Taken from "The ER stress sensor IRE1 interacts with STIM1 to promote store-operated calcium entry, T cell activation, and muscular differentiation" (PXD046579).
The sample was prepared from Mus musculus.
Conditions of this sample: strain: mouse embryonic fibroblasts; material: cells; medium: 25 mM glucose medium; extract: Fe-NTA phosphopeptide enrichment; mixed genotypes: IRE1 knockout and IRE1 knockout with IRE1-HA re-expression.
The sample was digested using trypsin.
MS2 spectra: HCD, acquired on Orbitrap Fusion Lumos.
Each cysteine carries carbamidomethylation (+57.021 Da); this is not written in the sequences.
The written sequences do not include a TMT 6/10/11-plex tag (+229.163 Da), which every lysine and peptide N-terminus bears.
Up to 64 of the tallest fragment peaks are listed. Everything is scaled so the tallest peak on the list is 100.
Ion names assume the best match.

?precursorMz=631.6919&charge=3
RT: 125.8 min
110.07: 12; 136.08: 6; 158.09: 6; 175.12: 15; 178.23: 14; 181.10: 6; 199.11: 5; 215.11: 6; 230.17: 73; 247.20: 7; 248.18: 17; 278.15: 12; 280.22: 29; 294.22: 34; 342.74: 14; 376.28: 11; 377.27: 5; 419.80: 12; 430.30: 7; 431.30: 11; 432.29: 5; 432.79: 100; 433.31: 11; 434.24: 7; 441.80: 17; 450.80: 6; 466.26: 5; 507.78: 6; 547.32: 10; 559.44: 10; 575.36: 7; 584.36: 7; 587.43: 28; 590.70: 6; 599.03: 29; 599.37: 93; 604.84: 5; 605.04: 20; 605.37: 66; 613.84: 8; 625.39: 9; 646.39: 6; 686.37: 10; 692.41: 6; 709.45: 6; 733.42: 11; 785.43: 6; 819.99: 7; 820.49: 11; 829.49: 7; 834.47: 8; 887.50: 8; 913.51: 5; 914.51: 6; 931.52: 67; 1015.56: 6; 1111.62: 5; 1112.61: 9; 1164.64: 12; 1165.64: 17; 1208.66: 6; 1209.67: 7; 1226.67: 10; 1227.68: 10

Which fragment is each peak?
158.09 is y_1-NH3, 175.12 is y_1, 215.11 is y_2-NH3, 230.17 is cleaved tag, 294.22 is b_1^2, 342.74 is b_2^2, 432.79 is b_4-H3PO4^2, 434.24 is y_4, 466.26 is y_9^2, 507.78 is y_10-H3PO4^2, 547.32 is y_5, 559.44 is a_1, 575.36 is b_7-H3PO4^2, 587.43 is b_1, 599.03 is parent-H3PO4^3, 604.84 is y_12-H3PO4^2, 646.39 is y_6, 733.42 is y_7, 834.47 is y_8, 913.51 is y_9-H2O, 914.51 is y_9-H2O 13C, 931.52 is y_9, 1111.62 is y_11-H3PO4, 1208.66 is y_12-H3PO4, 1209.67 is y_12-H3PO4 13C

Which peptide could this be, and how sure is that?
KPPT(+79.97)PTSVLTTGR - secure, 99%

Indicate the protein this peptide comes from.
WD repeat-containing protein 62 (Wdr62, Q3U3T8), residues 1194 to 1206.

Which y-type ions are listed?
y1, y4, y5, y6, y7, y8 and y9.

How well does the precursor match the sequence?
The mass error is 0.0 ppm, as the calculated m/z is 631.6919.